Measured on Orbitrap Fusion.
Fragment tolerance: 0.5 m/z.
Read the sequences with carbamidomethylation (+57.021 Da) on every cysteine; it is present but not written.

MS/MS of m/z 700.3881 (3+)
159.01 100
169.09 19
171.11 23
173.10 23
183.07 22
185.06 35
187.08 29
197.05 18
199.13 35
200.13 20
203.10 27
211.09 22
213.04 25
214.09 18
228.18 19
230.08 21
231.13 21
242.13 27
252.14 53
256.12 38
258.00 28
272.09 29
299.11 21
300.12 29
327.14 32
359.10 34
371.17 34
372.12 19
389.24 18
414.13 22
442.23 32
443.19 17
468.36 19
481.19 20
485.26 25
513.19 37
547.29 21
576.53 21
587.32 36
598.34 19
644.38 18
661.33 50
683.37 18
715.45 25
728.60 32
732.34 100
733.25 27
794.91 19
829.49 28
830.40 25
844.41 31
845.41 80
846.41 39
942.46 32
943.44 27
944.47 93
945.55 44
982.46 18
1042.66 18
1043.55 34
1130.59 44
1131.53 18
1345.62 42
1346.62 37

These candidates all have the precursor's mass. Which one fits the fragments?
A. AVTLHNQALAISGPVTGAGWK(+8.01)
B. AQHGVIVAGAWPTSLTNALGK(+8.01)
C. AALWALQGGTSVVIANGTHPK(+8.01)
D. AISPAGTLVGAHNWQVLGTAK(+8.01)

Which one? C, AALWALQGGTSVVIANGTHPK(+8.01).

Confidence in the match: very strong
Fragment assignments: 159.01 imm. W | 228.18 a3 | 252.14 y2 | 256.12 b3 | 371.17 y3-H2O | 389.24 y3 | 442.23 b4 | 485.26 b10(2+) or a5 | 513.19 b5 | 547.29 y5 | 598.34 a6 | 661.33 y6 | 732.34 y7 | 733.25 y7 13C | 829.49 y17(2+) | 845.41 y8 | 846.41 y8 13C | 944.47 y9 | 945.55 y9 13C | 1043.55 y10 | 1130.59 y11 | 1131.53 y11 13C | 1345.62 y14 | 1346.62 y14 13C